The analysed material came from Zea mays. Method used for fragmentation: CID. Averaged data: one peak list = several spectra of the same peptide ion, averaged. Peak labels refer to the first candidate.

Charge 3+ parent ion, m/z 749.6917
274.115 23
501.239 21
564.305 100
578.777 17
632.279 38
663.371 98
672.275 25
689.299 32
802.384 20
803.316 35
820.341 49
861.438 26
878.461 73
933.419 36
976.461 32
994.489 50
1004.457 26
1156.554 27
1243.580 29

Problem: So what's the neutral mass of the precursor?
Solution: From (m/z − 1.00728) × 3 we get 2246.053 Da.

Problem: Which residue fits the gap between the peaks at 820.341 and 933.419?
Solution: The difference is 113.078, which corresponds to leucine or isoleucine (L/I), residue mass 113.084.

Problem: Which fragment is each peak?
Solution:
274.115  b3
501.239  b5
564.305  y4
578.777  y9^2
632.279  b6
663.371  y5
672.275  b7-17
689.299  b7
803.316  b8-17
820.341  b8
861.438  y7-17
878.461  y7
933.419  b9
976.461  y8-17
1004.457  b10
1156.554  y9
1243.580  y10

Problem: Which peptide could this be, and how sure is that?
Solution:
#1 AMALNMGMLASYDQSVELFR (99%)

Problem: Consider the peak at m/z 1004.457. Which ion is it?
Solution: Peak at m/z 1004.457, assigned b10: the first 10 residues (AMALNMGMLA), charge 1+.